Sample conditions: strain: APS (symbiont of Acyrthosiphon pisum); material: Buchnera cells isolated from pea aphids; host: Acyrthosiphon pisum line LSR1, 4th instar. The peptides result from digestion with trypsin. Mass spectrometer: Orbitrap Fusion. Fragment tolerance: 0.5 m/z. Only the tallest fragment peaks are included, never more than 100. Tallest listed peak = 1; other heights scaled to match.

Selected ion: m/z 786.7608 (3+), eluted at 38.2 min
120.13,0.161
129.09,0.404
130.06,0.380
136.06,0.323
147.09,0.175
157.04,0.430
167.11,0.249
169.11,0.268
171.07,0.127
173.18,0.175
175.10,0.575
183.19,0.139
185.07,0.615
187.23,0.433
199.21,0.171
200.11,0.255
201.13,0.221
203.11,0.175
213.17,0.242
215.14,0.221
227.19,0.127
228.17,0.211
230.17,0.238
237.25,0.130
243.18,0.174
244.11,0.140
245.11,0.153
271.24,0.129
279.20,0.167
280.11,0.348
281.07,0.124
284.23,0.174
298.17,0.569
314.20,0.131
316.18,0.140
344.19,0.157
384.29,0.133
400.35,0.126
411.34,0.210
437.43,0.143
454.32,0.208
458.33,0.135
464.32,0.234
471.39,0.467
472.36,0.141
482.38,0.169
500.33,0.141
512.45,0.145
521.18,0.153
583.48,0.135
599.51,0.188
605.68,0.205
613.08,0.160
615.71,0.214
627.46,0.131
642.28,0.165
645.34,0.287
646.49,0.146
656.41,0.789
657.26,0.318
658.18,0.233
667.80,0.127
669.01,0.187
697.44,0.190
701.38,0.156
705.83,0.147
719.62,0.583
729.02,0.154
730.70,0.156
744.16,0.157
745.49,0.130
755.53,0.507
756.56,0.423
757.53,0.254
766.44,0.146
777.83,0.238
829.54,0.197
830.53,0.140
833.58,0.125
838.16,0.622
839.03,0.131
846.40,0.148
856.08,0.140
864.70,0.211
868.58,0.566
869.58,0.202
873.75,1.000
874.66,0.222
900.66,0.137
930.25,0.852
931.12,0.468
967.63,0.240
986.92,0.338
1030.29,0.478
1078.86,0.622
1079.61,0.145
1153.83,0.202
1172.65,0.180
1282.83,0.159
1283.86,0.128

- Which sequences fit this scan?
  1) TTPSIIAYTQEGEVLVGQPAKR | very strong, 99%

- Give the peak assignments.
  873.75: y16++, 930.25: y17++, 656.41: y6, 838.16: y15++, 1078.86: y20++, 719.62: y20+++, 175.10: y1 or a2, 868.58: y8, 755.53: y7, 1030.29: y19++, 471.39: y4, 986.92: y18++, 136.06: immonium Y, 657.26: y6 iso1, 967.63: y9, 454.32: y4-NH3, 869.58: y8 iso1, 1153.83: y11, 599.51: y5, 203.11: b2, 1282.83: y12, 705.83: y13++, 500.33: b5, 472.36: y4 iso1, 1283.86: y12 iso1